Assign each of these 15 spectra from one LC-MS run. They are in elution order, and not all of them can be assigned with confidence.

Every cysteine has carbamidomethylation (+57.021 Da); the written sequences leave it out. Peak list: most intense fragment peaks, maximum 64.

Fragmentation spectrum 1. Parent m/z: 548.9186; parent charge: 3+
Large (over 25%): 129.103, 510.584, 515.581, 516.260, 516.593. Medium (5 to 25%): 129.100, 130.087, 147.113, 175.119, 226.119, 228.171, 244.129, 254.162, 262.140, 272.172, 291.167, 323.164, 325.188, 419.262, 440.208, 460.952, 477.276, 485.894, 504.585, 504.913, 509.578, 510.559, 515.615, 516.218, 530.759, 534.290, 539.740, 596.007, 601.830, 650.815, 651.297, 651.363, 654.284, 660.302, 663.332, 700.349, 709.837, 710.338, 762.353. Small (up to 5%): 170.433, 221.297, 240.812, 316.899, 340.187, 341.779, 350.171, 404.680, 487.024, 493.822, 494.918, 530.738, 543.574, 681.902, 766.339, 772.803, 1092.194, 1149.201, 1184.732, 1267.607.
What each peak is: 129.10 (y1-H2O) | 130.09 (y1-NH3) | 147.11 (y1) | 228.17 (b2) | 291.17 (y3) | 323.16 (y6-H2O^2) | 340.19 (b3-NH3) | 419.26 (y4) | 440.21 (y8^2) | 516.26 (prec-H3PO4^3) | 516.59 (prec-H3PO4^3 13C) | 534.29 (y5) | 660.30 (y12-H3PO4^2) | 663.33 (y6) | 709.84 (y13-H3PO4^2) | 766.34 (b6)
Possible sequences:
1. KVELS[+79.9663]ESEEDKGSK - 0.95

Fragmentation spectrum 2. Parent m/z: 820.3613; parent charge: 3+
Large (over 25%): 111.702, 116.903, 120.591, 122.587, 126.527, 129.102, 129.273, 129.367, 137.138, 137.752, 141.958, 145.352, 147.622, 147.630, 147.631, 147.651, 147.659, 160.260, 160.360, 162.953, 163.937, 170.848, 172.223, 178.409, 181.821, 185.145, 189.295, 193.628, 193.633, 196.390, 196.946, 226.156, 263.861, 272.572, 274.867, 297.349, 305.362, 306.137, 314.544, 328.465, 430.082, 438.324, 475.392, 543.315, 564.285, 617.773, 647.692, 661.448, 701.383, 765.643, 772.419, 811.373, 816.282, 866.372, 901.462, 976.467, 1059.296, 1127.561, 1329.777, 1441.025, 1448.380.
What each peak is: 122.59 (y2^2) | 129.10 (y1-H2O) | 226.16 (y2-H2O) | 543.32 (y5) | 564.29 (y11^2) | 617.77 (b11-H3PO4^2) | 701.38 (y7) | 772.42 (y8) | 866.37 (b16-H3PO4^2) | 901.46 (y9) | 1127.56 (y11)
Possible sequences:
1. KS[+79.9663]S[+79.9663]PKEEVASEPEEAASPTTPK - 0.45
2. KSS[+79.9663]PKEEVAS[+79.9663]EPEEAASPTTPK - 0.35
3. KS[+79.9663]SPKEEVAS[+79.9663]EPEEAASPTTPK - 0.10

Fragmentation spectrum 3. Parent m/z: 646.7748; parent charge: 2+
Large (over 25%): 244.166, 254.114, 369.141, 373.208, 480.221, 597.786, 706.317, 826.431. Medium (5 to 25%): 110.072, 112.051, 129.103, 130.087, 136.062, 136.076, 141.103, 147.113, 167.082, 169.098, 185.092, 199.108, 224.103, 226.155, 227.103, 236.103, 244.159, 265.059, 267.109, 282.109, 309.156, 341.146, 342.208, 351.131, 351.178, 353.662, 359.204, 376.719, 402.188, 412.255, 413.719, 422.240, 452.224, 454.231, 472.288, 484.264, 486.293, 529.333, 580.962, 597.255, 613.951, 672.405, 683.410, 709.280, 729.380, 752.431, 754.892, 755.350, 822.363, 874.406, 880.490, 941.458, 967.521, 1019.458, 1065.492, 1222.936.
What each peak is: 129.10 (y1-H2O) | 130.09 (y1-NH3) | 147.11 (y1) | 167.08 (b2-H3PO4) | 185.09 (PS internal) | 199.11 (PE-CO internal) | 227.10 (PE internal) | 254.11 (b3-H3PO4) | 265.06 (b2) | 341.15 (PGGE internal) | 369.14 (b4-H3PO4) | 373.21 (y3) | 413.72 (y8^2) | 454.23 (PGGEL internal) | 486.29 (y4) | 597.79 (prec-H3PO4^2) | 709.28 (b8-H3PO4) | 729.38 (y7) | 822.36 (b9-H3PO4) | 826.43 (y8) | 941.46 (y9)
Possible sequences:
1. S[+79.9663]PSDPGGELPEK - 0.95

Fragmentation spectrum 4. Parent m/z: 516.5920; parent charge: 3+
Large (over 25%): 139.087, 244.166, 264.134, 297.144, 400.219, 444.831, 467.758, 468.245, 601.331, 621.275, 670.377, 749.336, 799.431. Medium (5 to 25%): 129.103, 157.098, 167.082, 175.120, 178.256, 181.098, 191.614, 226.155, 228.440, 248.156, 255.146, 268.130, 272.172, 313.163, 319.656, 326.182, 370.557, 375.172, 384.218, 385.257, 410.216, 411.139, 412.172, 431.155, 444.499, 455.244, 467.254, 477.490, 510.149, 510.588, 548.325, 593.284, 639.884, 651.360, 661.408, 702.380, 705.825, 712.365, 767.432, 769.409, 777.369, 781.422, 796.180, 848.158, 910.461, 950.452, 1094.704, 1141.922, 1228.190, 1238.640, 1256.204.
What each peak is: 175.12 (y1) | 255.15 (y2-NH3) | 272.17 (y2) | 313.16 (b3-H3PO4) | 326.18 (b6-H3PO4^2) | 375.17 (b6^2) | 385.26 (y3) | 400.22 (y7^2) | 410.22 (b4-H3PO4) | 411.14 (b3) | 455.24 (y8-H2O^2) | 510.59 (prec-H2O^3) | 593.28 (a5) | 601.33 (y5) | 621.28 (b5) | 651.36 (b6-H3PO4) | 702.38 (y6) | 749.34 (b6) | 781.42 (y7-H2O) | 799.43 (y7) | 910.46 (y8-NH3)
Possible sequences:
1. SRS[+79.9663]PLQPTSEIPR - 0.60
2. S[+79.9663]RSPLQPTSEIPR - 0.40

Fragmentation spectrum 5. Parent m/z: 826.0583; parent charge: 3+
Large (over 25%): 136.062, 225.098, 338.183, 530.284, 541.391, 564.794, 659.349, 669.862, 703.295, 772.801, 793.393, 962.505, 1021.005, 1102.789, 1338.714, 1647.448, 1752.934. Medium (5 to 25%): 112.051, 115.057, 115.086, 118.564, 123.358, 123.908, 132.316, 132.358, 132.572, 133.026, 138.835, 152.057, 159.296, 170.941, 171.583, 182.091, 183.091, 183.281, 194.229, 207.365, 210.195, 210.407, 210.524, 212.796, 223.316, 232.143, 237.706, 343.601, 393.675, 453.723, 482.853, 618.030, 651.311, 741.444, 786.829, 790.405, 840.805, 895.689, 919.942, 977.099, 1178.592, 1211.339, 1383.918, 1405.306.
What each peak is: 225.10 (b2) | 338.18 (b3) | 530.28 (y10^2) | 564.79 (y11-H3PO4^2) | 651.31 (b6) | 669.86 (y13-H3PO4^2) | 703.30 (PSEPYE internal) | 793.39 (prec-H3PO4^3) | 962.51 (y9) | 1021.01 (y19-H3PO4^2) | 1338.71 (y13-H3PO4)
Possible sequences:
1. SHIPSEPYEPIS[+79.9663]PPQGPAVHEK - 0.90

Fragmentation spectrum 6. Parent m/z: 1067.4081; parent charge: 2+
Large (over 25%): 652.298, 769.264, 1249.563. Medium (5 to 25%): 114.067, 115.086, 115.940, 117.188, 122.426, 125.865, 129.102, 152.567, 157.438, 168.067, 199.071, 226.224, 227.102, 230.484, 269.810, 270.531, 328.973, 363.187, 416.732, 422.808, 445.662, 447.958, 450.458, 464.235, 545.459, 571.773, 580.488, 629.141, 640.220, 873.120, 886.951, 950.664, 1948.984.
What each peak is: 129.10 (y1-H2O) | 199.07 (b2-H3PO4) | 363.19 (y3) | 464.24 (y4) | 652.30 (y6) | 1249.56 (y11)
Possible sequences:
1. ES[+79.9663]ESDQEPEEEIGMTSEK - 0.55
2. ESES[+79.9663]DQEPEEEIGMTSEK - 0.35

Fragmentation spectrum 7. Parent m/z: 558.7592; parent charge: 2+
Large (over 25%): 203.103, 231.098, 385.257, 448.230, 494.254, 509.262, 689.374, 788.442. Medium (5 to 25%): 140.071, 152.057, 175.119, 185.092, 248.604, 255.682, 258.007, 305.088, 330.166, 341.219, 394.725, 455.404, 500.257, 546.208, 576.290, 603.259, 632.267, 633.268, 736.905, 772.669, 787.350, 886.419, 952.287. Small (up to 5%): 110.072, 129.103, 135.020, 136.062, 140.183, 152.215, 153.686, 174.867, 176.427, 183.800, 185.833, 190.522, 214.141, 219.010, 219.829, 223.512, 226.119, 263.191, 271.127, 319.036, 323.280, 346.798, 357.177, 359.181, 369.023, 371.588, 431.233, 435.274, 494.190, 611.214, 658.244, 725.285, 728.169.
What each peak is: 175.12 (y1) | 203.10 (a2) | 231.10 (b2) | 330.17 (b3) | 341.22 (VLQ internal) | 394.73 (y7-H3PO4^2) | 448.23 (y4-H3PO4) | 546.21 (y4) | 576.29 (y5-H3PO4) | 689.37 (y6-H3PO4) | 787.35 (y6) | 788.44 (y7-H3PO4) | 886.42 (y7)
Possible sequences:
1. TEVLQGFS[+79.9663]R - 0.99

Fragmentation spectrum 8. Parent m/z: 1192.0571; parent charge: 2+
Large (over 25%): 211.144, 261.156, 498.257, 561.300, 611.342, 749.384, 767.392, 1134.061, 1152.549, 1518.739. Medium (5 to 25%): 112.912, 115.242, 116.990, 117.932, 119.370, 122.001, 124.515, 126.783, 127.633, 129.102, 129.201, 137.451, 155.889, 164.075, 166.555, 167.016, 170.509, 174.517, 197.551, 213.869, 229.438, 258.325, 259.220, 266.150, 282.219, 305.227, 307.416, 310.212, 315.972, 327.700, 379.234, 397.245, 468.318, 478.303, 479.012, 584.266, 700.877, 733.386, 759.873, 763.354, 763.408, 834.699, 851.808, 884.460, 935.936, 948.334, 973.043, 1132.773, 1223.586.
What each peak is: 129.10 (y1-H2O) | 211.14 (b2) | 261.16 (y2) | 282.22 (a3) | 310.21 (b3) | 379.23 (b4-H2O) | 397.25 (b4) | 478.30 (b5-H2O) | 498.26 (PVSVD internal) | 561.30 (y5) | 611.34 (b6) | 733.39 (y7) | 759.87 (y16^2) | 767.39 (b8-H3PO4) | 1152.55 (y12) | 1223.59 (y13) | 1518.74 (y16)
Possible sequences:
1. LPVSVDSS[+79.9663]PPTAGSSSTTASNVNK - 0.80
2. LPVSVDS[+79.9663]SPPTAGSSSTTASNVNK - 0.10

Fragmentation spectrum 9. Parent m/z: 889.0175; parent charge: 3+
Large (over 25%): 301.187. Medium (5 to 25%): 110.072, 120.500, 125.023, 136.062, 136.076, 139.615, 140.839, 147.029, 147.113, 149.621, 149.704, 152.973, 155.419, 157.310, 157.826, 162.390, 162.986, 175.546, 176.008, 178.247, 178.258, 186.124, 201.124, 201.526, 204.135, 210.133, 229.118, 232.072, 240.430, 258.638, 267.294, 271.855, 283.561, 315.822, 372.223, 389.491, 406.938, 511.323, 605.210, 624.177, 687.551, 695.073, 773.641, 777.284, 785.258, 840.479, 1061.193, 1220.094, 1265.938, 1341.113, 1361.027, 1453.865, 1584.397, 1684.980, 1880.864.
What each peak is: 110.07 (immonium H) | 136.08 (immonium Y) | 147.11 (y1) | 186.12 (y2-H2O) | 201.12 (a2) | 204.14 (y2) | 229.12 (b2) | 301.19 (y3) | 511.32 (y5)
Possible sequences:
1. LDSSEMDHSENEDYTM[+15.9949]SS[+79.9663]PLPGK - 0.20
2. LDSSEMDHS[+79.9663]ENEDYTM[+15.9949]SSPLPGK - 0.10
3. LDSS[+79.9663]EMDHSENEDYTM[+15.9949]SSPLPGK - 0.10
4. LDSSEMDHSENEDYTM[+15.9949]S[+79.9663]SPLPGK - 0.05

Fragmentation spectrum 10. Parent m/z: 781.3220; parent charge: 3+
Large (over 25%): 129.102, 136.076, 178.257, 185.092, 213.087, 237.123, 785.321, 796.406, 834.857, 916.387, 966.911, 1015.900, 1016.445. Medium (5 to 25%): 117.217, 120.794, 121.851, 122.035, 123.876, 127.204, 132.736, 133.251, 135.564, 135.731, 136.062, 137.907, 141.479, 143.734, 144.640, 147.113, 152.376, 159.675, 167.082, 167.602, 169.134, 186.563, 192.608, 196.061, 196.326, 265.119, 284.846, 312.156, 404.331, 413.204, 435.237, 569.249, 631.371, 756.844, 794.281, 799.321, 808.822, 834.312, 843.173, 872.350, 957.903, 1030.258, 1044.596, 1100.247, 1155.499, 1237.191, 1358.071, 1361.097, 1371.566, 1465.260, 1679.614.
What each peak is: 129.10 (y1-H2O) | 136.08 (immonium Y) | 147.11 (y1) | 185.09 (a2) | 213.09 (b2) | 237.12 (TY-CO internal) | 265.12 (TY internal) | 312.16 (b3) | 413.20 (b4) | 435.24 (y3) | 569.25 (y9-H2O^2) | 785.32 (y13-H3PO4^2) | 796.41 (y6) | 834.31 (y13^2) | 834.86 (y14-H3PO4^2) | 916.39 (y15-H3PO4^2) | 966.91 (y16-H3PO4^2) | 1015.90 (y16^2) | 1016.45 (y17-H3PO4^2) | 1155.50 (y9) | 1371.57 (y11)
Possible sequences:
1. DPVTYVS[+79.9663]ETDEDDDFVCKK - 0.95
2. DPVTYVSET[+79.9663]DEDDDFVCKK - 0.05

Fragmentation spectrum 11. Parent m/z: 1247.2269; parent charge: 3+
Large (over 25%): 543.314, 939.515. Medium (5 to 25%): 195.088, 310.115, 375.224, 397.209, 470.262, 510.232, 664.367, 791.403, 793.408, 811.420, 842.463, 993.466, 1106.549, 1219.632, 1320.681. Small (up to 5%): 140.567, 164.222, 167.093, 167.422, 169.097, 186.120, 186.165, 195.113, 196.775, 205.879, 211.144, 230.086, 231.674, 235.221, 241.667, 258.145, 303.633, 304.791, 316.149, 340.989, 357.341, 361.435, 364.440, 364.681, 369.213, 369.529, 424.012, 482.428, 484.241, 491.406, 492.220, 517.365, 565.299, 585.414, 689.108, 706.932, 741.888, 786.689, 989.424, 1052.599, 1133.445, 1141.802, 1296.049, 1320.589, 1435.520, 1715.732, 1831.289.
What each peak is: 167.09 (a2) | 169.10 (PA internal) | 195.09 (b2) | 195.11 (PP internal) | 211.14 (PL internal) | 258.15 (y2-H2O) | 310.12 (b3) | 316.15 (DLS internal) | 369.21 (SPLA internal) | 375.22 (y3) | 397.21 (PPTT internal) | 470.26 (y9^2) | 484.24 (PLASD internal) | 492.22 (b5-H2O) | 510.23 (b5) | 543.31 (y5) | 565.30 (PPTTPA internal) | 791.40 (b8) | 842.46 (y8) | 939.52 (y9) | 993.47 (b10) | 1052.60 (y10) | 1106.55 (b11) | 1219.63 (b12) | 1320.68 (b13)
Possible sequences:
1. GHDLSPLASDILTNTS[+79.9663]GSM[+15.9949]DEGDDYLPPTTPAVEK - 0.30
2. GHDLSPLASDILTNTSGS[+79.9663]M[+15.9949]DEGDDYLPPTTPAVEK - 0.30
3. GHDLSPLASDILTNT[+79.9663]SGSM[+15.9949]DEGDDYLPPTTPAVEK - 0.15
4. GHDLSPLASDILTNTSGSM[+15.9949]DEGDDY[+79.9663]LPPTTPAVEK - 0.10

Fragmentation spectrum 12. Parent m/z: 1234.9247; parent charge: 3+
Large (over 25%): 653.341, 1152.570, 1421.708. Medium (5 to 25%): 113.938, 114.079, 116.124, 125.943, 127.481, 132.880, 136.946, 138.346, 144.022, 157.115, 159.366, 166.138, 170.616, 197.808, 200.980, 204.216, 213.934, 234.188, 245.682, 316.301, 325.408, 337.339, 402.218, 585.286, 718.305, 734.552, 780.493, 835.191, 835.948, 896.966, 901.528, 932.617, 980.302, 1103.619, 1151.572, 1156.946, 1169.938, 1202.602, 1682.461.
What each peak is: 653.34 (y5) | 896.97 (b17-H3PO4^2) | 1151.57 (b10) | 1152.57 (y10) | 1421.71 (y13)
Possible sequences:
1. ESQLAHIKDEPPPLS[+79.9663]PAPLT[+79.9663]PATPSSLDPFFSR - 0.55

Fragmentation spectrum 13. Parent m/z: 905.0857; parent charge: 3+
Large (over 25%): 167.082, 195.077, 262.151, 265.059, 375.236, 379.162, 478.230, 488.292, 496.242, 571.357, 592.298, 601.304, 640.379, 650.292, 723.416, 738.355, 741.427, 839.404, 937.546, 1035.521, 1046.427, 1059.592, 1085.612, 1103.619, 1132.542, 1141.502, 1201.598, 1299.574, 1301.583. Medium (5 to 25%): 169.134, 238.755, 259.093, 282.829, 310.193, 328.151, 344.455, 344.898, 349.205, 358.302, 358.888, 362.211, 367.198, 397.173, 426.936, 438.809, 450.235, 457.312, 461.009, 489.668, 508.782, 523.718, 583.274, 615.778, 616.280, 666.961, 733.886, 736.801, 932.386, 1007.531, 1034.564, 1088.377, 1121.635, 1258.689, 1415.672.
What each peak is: 262.15 (y2) | 265.06 (PS[+79.9663] internal) | 328.15 (b3) | 375.24 (y3) | 397.17 (b4-H2O) | 496.24 (b5-H2O) | 571.36 (y5) | 583.27 (b6-H2O) | 601.30 (y11-H3PO4^2) | 640.38 (y6-H3PO4) | 650.29 (y11^2) | 738.36 (y6) | 741.43 (y7-H3PO4) | 839.40 (y7) | 932.39 (b9) | 937.55 (y9-H3PO4) | 1035.52 (y9) | 1046.43 (b10) | 1141.50 (b11-H2O) | 1201.60 (y11-H3PO4) | 1299.57 (y11) | 1301.58 (b13)
Possible sequences:
1. EPTSVSDSENIAAIPS[+79.9663]PVTS[+79.9663]PVLSR - 0.90

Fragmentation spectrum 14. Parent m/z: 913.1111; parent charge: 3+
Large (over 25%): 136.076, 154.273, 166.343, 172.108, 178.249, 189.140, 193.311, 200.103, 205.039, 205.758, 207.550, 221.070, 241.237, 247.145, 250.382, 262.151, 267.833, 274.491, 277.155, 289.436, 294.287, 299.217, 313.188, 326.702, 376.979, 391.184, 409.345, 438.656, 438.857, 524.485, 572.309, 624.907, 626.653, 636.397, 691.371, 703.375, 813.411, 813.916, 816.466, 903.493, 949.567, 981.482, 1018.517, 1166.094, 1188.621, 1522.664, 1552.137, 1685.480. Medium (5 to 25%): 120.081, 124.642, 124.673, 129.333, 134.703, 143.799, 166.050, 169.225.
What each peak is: 136.08 (immonium Y) | 172.11 (a2) | 200.10 (b2) | 262.15 (y2) | 313.19 (b3) | 572.31 (b5-NH3) | 703.38 (y6) | 813.41 (y15^2) | 813.92 (y15^2 13C) | 816.47 (y7) | 903.49 (y8) | 1018.52 (y9) | 1188.62 (y11)
Possible sequences:
1. AQLYLAPTSS[+79.9663]PPNEGLDSLAQELSR - 0.60
2. AQLYLAPTS[+79.9663]SPPNEGLDSLAQELSR - 0.10
3. AQLYLAPT[+79.9663]SSPPNEGLDSLAQELSR - 0.10
4. AQLY[+79.9663]LAPTSSPPNEGLDSLAQELSR - 0.10

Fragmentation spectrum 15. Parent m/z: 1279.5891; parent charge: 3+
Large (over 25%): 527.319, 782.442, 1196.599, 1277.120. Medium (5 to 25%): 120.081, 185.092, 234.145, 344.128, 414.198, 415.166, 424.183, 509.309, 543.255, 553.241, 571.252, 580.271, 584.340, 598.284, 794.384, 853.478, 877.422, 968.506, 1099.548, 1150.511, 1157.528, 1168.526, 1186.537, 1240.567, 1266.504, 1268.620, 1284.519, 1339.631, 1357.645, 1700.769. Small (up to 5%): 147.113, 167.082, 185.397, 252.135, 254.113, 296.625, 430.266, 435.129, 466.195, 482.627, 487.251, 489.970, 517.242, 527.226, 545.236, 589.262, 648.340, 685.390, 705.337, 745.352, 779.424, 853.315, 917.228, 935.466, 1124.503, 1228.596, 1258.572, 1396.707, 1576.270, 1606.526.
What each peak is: 120.08 (immonium F) | 147.11 (y1) | 167.08 (PS-H2O internal) | 185.09 (PS internal) | 234.15 (y2) | 252.14 (PPG internal) | 344.13 (PMD internal) | 414.20 (PSTQ internal) | 415.17 (PMDA internal) | 430.27 (y4) | 435.13 (b4-H2O) | 509.31 (y5-H2O) | 527.32 (y5) | 543.26 (PSWTA internal) | 584.34 (y6) | 589.26 (b6-H3PO4) | 598.28 (PSPSTQ internal) | 648.34 (y13^2) | 685.39 (y7) | 782.44 (y8) | 853.32 (b8-H2O) | 853.48 (y9) | 968.51 (y10) | 1099.55 (y11) | 1186.54 (b12-H3PO4) | 1196.60 (y12) | 1228.60 (y24^2) | 1266.50 (b12-H2O) | 1277.12 (y25^2) | 1284.52 (b12) | 1396.71 (y14)
Possible sequences:
1. TS[+79.9663]PSSFPSPSTQPPGPSWTATFDTVPMDAPTGPPVSK - 0.50
2. TSPSSFPS[+79.9663]PSTQPPGPSWTATFDTVPMDAPTGPPVSK - 0.10
3. TSPS[+79.9663]SFPSPSTQPPGPSWTATFDTVPMDAPTGPPVSK - 0.10
4. TSPSS[+79.9663]FPSPSTQPPGPSWTATFDTVPMDAPTGPPVSK - 0.10

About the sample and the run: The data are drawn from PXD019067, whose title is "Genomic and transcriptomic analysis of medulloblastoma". The sample comes from Mus musculus. The study asks how loss of the nuclear-envelope phosphatase CTDNEP1 drives MYC-amplified medulloblastoma. Label-free phosphoproteomics compared primary cerebellar neural progenitor cells from Ctdnep1 conditional knockout mice with control mice to find candidate CTDNEP1 substrates. Experimental condition: material: cerebellar neural progenitor cells (primary culture); extract: phosphopeptides. Protein digestion was performed with trypsin. What were the spectra measured on? LTQ Orbitrap Elite.